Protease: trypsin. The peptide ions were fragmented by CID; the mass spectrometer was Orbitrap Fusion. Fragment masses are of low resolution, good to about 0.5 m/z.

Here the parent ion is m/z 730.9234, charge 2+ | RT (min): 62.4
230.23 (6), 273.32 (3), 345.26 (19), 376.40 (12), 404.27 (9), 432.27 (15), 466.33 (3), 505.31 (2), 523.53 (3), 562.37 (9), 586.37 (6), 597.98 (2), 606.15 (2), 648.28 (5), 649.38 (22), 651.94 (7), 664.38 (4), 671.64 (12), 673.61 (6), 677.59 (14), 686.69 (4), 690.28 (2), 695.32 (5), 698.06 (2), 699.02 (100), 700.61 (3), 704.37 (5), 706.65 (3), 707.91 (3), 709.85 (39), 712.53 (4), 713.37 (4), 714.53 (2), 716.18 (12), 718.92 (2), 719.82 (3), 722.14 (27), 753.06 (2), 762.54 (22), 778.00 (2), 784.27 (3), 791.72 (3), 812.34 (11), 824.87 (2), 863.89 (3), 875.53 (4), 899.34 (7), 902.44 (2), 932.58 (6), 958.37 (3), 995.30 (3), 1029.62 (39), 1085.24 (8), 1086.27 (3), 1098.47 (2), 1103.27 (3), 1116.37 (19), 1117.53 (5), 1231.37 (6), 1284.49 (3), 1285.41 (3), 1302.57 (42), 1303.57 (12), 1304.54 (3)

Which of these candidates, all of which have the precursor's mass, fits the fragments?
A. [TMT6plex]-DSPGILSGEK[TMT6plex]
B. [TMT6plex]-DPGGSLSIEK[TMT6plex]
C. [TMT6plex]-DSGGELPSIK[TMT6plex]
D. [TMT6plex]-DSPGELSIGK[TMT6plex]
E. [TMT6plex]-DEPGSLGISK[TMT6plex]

Answer: A ([TMT6plex]-DSPGILSGEK[TMT6plex]). A count of matched b and y ions gives 17 for A, 5 for B, 7 for C, 10 for D and 4 for E.

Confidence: confident
Assignments:
ion	m/z
b1+	345.26
y1+	376.40
a2+	404.27
b2+	432.27
y2+	505.31
y3+	562.37
b4+	586.37
y4+	649.38
p-H2O++	722.14
y5+	762.54
b6+	812.34
y6+	875.53
b7+	899.34
y7+	932.58
y8+	1029.62
y9+	1116.37
y9+ 13C	1117.53